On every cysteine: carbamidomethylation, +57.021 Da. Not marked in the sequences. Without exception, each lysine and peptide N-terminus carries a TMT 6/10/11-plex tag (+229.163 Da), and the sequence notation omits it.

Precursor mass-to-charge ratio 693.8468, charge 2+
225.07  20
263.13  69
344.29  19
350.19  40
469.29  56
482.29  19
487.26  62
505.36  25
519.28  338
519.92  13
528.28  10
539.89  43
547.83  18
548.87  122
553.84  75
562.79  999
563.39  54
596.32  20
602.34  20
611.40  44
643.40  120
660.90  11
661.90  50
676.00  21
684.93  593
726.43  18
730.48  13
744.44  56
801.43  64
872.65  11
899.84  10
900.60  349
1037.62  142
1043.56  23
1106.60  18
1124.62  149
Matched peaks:
| m/z | ion |
|---|---|
| 562.79 | b9++ |
| 684.93 | precursor-H2O++ |
| 900.60 | b7 |
| 519.28 | b8++ |
| 1124.62 | b9 |
| 1037.62 | b8 |
| 643.40 | b4 |
| 263.13 | y2 |
| 801.43 | b6 |
| 487.26 | y4 |
| 744.44 | y7 |
| 469.29 | y4-H2O |
| 611.40 | b10++ |
| 350.19 | y3 |
| 1043.56 | y10 |
| 344.29 | b1 |
| 726.43 | y7-H2O |
| 1106.60 | b9-H2O |
| 730.48 | b5 |
Assignment: NPSDSAVHSPF (prob. 99%)
PTMs: only the fixed ones
Chemical formula: C58[13C]4H92N15[15N]O20
Calculated mass: 1385.6778 Da
Mass error: +0.9 ppm
Bond coverage: 8 of 10
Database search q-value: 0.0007
From protein: Ubiquitin-associated protein 2-like (UBAP2L, Q14157)
Location: 408-418
Cleavage: one end was not made by the enzyme
Order not fixed by the main ion series: P2-D4

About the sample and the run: The sample is from Homo sapiens. Conditions of this sample: run type: fraction series; strain: Jurkat; material: cells; health: T-cell acute lymphoblastic leukemia cell line; time: 4 hours; tmt channels: vehicle (DMSO) x3, ALV1 1 µM, ALV2 1 µM; fraction: 17. Digestion protease: trypsin. Data were collected with CID fragmentation on Orbitrap Fusion Lumos. MS2 resolution: low (0.5 m/z tolerance).